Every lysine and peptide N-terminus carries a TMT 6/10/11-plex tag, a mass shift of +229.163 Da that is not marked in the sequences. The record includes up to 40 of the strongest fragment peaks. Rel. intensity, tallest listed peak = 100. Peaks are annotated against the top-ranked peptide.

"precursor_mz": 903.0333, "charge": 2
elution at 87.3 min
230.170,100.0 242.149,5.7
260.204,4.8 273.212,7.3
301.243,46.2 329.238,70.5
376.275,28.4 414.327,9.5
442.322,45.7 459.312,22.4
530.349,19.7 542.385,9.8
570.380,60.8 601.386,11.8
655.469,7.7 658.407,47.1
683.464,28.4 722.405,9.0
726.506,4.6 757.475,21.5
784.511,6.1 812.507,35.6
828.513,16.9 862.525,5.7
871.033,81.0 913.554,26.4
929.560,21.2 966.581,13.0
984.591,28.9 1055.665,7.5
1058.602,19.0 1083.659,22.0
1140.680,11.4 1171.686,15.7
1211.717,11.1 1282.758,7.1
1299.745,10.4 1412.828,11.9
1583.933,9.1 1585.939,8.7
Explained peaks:
376.275	y1
722.405	y5
329.238	b1
442.322	b2
570.380	b3
683.464	b4
812.507	b5
913.554	b6
984.591	b7
1083.659	b8
1140.680	b9
1211.717	b10
1282.758	b11
459.312	y2-CH4SO
530.349	y3-CH4SO
601.386	y4-CH4SO
658.407	y5-CH4SO
757.475	y6-CH4SO
828.513	y7-CH4SO
929.560	y8-CH4SO
1058.602	y9-CH4SO
1171.686	y10-CH4SO
1299.745	y11-CH4SO
1412.828	y12-CH4SO
966.581	b7-H2O
301.243	a1
414.327	a2
542.385	a3
655.469	a4
784.511	a5
1055.665	a8
871.033	prec-CH4SO²⁺
242.149	internal-IQ
230.170	tag ion
Matches:
1. VIQLETAVGAAM[Oxidation]K (confidence 99%)
Modified residues: oxidation on M12; Molecular formula: C74[13C]8H143N17[15N]2O23S; Calculated monoisotopic mass: 1804.0534 Da; Share of listed intensity explained: 96%; Cleavages seen: 12 of 12

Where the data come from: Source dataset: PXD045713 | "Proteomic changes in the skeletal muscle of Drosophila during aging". Taxonomy: Drosophila melanogaster. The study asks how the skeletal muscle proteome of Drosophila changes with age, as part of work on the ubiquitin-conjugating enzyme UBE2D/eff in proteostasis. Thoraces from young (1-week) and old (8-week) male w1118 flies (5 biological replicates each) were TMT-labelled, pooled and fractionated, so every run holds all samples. Recorded for this sample: run type: fraction series; strain: w1118; material: thorax (skeletal muscle), male; mixed conditions: age 1 week and 8 weeks; fraction: 1. The proteins underwent trypsin digestion. Spectra were acquired by HCD fragmentation; the instrument was Orbitrap Fusion.